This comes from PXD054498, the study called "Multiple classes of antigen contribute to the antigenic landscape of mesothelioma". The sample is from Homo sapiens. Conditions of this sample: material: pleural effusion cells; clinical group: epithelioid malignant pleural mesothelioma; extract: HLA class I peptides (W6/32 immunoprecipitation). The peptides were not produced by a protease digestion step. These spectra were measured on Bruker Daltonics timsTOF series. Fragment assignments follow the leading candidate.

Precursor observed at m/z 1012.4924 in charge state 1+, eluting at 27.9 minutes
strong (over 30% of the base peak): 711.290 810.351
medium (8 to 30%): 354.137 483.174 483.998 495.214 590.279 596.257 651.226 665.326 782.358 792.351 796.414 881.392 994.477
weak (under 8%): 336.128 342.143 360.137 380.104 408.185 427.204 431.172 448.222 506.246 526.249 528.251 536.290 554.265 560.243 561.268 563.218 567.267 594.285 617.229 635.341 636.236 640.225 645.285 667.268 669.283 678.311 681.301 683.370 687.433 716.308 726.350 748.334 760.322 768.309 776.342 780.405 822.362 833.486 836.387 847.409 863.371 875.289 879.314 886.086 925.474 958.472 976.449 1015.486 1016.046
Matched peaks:
b3 354.137
b4 483.174
int HELD 495.214
b5 596.257
b6 711.290
a7 782.358
b7-H2O 792.351
y7 796.414
b7 810.351
b8-H2O 863.371
b8 881.392
y8 925.474
precursor-H2O 994.477
What it could be:
#1 SEHELDVAL, almost certain
Calculated monoisotopic mass: 1011.4873 Da
Mass error: -2.1 ppm
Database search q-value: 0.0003
Source protein: Microtubule cross-linking factor 2 (MTCL2, O94964)
Position in protein: 549-557
Order taken from the database: none